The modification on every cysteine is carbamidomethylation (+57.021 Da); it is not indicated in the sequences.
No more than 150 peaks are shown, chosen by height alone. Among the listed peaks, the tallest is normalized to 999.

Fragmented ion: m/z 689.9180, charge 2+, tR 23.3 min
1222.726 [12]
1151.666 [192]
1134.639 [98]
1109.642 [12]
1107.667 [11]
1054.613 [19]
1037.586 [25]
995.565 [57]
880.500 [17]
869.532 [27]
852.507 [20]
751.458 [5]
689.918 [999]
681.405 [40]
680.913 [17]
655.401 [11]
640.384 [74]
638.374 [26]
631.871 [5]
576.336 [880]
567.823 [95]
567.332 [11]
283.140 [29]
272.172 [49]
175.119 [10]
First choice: VKPGQTIQVRPR - 99%
Bonds covered: 7 of 11
Fragment annotation:
| m/z | ion |
|---|---|
| 175.119 | y1 +R |
| 272.172 | y2 +P |
| 655.401 | y5 +QVR |
| 869.532 | y7 +TI |
| 1054.613 | y9 +GQ |
| 1151.666 | y10 +P |
| 576.336 | y10^2+ |
| 640.384 | y11^2+ +K |
| 1107.667 | b10 |
| 638.374 | y5-NH3 |
| 751.458 | y6-NH3 |
| 1037.586 | y9-NH3 |
| 1134.639 | y10-NH3 |
| 567.332 | y10-H2O^2+ |
| 567.823 | y10-NH3^2+ |
| 631.871 | y11-NH3^2+ |
| 680.913 | precursor-H2O^2+ |
| 681.405 | precursor-NH3^2+ |
| 689.918 | precursor^2+ |
| 283.140 | internal PGQ |

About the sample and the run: The proteins had been digested by trypsin. Data were collected on Q Exactive HF.